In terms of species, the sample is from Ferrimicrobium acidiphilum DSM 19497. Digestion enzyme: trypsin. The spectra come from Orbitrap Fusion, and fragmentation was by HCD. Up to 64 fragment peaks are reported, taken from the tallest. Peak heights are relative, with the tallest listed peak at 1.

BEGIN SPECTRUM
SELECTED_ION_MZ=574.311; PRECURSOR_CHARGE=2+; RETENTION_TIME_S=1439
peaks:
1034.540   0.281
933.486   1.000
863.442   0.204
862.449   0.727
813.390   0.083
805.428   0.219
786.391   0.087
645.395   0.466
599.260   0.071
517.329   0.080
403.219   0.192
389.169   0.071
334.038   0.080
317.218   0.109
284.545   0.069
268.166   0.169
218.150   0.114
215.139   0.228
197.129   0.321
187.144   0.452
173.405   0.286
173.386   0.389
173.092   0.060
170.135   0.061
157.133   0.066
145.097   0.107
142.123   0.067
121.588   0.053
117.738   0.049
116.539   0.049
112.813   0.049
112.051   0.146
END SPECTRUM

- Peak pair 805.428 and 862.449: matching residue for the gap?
  Subtraction gives 57.021, which matches the residue mass of glycine (G) (57.021).

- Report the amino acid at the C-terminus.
  Residue: lysine (K).

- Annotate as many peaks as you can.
  933.486 (y10), 862.449 (y9), 645.395 (y7), 187.144 (a2), 197.129 (b2-H2O), 1034.540 (y11), 215.139 (b2), 805.428 (y8), 403.219 (y8 2+), 268.166 (b3-H2O), 218.150 (y2), 317.218 (y3), 145.097 (int. TA-CO), 813.390 (b9-H2O), 517.329 (y5), 173.092 (int. TA)

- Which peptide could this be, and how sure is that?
  1. LTAGC(+57.02)GATVVAK 0.99

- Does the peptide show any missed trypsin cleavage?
  No site was missed.